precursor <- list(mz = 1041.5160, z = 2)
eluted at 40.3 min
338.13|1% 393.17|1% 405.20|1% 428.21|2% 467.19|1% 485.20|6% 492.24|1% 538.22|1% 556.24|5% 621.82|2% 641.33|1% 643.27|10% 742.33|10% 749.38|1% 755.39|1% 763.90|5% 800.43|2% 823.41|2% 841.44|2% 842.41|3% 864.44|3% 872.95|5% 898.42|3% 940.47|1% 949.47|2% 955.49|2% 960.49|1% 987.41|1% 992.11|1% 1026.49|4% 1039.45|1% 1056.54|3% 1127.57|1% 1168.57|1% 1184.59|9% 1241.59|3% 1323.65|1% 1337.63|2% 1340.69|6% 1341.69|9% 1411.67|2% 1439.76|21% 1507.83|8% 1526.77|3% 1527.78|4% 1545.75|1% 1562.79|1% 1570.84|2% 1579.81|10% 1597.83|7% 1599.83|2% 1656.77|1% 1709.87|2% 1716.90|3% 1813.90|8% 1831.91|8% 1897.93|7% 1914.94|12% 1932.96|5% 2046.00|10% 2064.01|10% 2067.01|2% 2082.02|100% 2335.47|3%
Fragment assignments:
338.13,y3
393.17,internal SAFS
405.20,internal VSAF
428.21,b4
467.19,y4-H2O
485.20,y4
538.22,y5-H2O
556.24,y5
641.33,b6
643.27,y6
742.33,y7
755.39,b15-NH3++
763.90,b15++
823.41,y8-H2O
841.44,b8
864.44,b17-NH3++
872.95,b17++
898.42,y9
940.47,y18-H2O++
949.47,y18++
955.49,b9
1026.49,y10
1056.54,b10
1127.57,y11
1184.59,b11
1241.59,b12
1323.65,b13-NH3
1340.69,b13
1341.69,b13 13C
1439.76,b14
1526.77,b15
1527.78,b15 13C
1579.81,b16-H2O
1597.83,b16
1813.90,b18-H2O
1831.91,b18
1897.93,y18
1914.94,b19-H2O
1932.96,b19
2082.02,prec
Top candidate: LAENGRLSNTQGVVSAFSTM, 0.99
PTMs: none
Elemental formula: C87H144N26O31S
Precursor mass error: -1.8 ppm
Share of listed intensity explained: 82%
Measured neutral mass: 2081.017 Da
Order taken from the database: L1-A2, E3-N4, G5-R6, L7-S8

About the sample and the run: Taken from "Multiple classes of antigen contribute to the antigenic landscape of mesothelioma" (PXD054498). Origin (species): Homo sapiens. Experimental condition: material: pleural effusion cells; clinical group: epithelioid malignant pleural mesothelioma; extract: HLA class I peptides (W6/32 immunoprecipitation). A protease was not used on the sample before the peptides were measured. The experiment used Bruker Daltonics timsTOF series as its mass spectrometer.